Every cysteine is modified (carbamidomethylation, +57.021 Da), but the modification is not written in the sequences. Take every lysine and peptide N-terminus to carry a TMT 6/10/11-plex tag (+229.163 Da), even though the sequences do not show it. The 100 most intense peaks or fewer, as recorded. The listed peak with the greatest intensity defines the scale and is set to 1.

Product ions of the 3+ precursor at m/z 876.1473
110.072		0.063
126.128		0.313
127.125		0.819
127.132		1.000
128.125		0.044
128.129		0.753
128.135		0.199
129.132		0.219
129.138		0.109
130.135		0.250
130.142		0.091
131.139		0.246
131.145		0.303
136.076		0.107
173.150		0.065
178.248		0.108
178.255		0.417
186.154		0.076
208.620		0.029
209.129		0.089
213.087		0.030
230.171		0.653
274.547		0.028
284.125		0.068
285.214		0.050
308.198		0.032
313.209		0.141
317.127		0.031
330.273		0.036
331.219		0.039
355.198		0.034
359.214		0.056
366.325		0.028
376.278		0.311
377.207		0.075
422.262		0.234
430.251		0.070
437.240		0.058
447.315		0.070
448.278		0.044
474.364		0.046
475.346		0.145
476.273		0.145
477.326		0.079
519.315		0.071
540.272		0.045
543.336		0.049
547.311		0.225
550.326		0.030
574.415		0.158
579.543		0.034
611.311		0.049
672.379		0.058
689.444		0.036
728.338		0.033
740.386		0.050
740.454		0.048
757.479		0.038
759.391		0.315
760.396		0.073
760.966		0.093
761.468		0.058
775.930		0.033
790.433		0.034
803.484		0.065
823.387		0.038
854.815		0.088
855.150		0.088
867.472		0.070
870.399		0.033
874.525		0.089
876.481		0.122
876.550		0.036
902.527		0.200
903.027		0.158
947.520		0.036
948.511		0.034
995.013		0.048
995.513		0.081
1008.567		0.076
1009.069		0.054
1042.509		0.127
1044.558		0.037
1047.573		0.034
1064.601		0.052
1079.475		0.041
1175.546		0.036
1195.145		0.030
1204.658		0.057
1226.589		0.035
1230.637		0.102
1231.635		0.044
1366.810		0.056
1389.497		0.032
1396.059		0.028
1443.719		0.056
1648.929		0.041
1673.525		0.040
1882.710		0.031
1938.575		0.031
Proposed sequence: M[Oxidation]YAPDPADVKW[Trp->Kynurenin]ANDVVK
Estimated probability: 90%
Elemental formula: C110[13C]12H191N24[15N]3O34S | Calculated monoisotopic mass: 2625.4081 Da | Mass error: +4.6 ppm | Matched intensity: 69% | Cleavages seen: 12 of 16 | Protein match: Citryl-CoA lyase (Dhaf_3086, B8G048) | Residues: 233-249 | Organism: Desulfitobacterium hafniense | Neutral mass: 2625.420 Da | Order not fixed by the main ion series: P4-D5, P6-D8, V9-K10
Peaks accounted for:
ion	m/z
reporter	126.128
reporter	127.125
reporter	127.132
reporter	128.125
reporter	128.129
reporter	128.135
reporter	129.132
reporter	129.138
reporter	130.135
reporter	130.142
reporter	131.139
reporter	131.145
immonium Y	136.076
whole tag	230.171
internal APD	284.125
y1+	376.278
b1+	377.207
y2+	475.346
b2-CH4SO+	476.273
b2+	540.272
b3-CH4SO+	547.311
y3+	574.415
b3+	611.311
y4+	689.444
internal PADVK	740.454
b5-CH4SO+	759.391
b5-CH4SO+ M+1	760.396
y9++	760.966
y9++ M+1	761.468
y5+	803.484
b5+	823.387
precursor-CH4SO+++	854.815
precursor-CH4SO+++ M+1	855.150
y6+	874.525
y12++	902.527
y12++ M+1	903.027
y14++	1008.567
y14++ M+1	1009.069
b8-CH4SO+	1042.509
y7-NH3+	1047.573
y7+	1064.601

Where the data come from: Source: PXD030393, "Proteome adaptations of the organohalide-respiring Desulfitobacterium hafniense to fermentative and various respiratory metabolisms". Material from Desulfitobacterium hafniense DCB-2 was analysed. Experimental condition: strain: DCB-2; material: cells; extract: OFF-Gel peptide fraction; fraction: 02. Protease for the digest: trypsin. Instrument: Orbitrap Fusion Lumos (fragmentation by HCD).